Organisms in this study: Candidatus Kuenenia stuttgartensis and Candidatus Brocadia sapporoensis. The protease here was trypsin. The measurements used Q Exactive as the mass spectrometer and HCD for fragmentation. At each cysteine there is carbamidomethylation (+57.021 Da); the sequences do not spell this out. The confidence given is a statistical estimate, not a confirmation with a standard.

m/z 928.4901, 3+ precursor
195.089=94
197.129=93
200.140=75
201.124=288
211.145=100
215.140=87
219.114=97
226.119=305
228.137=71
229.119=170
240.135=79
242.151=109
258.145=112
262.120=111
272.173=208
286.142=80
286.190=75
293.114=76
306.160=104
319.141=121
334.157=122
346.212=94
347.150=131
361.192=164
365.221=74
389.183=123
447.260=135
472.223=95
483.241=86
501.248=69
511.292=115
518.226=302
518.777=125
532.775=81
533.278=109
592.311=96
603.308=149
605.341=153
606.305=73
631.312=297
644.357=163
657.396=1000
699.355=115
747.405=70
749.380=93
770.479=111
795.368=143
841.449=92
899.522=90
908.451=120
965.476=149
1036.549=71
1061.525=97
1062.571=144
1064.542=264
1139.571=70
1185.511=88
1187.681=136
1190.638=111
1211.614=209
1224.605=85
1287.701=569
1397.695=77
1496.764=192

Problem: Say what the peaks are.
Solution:
ion	m/z
y6	657.396
y12	1287.701
internal-PGA	226.119
internal-PGAYE	518.226
internal-PGAYEI	631.312
internal-DI-CO	201.124
b10	1064.542
b11	1211.614
b13	1496.764
internal-DI	229.119
y12++	644.357
b9	965.476
b7	795.368
y4	447.260
b7-H2O++	389.183
internal-FW	334.157
b8	908.451
internal-PITAQ	511.292
b12++	699.355
y2-NH3	258.145
y11	1190.638
y7	770.479
internal-FW-CO	306.160
internal-IP	211.145
b2	195.089
y3	346.212
internal-VP	197.129
y8	899.522
internal-IT	215.140
b9++	483.241
b10++	532.775
internal-DIG	286.142
b12	1397.695
internal-YE	293.114
b11++	606.305
a10	1036.549

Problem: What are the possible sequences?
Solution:
1. HGVKEEDIGVFWVPGAYEIPITAQK | confident, 99%

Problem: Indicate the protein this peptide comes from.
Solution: 6,7-dimethyl-8-ribityllumazine synthase (ribH, Q1PUX0, Kuenenia stuttgartiensis), residues 42 to 66.

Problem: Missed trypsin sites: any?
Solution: 1 in total, after K4.

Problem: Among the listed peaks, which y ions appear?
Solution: y3, y4, y6, y7, y8, y11 and y12.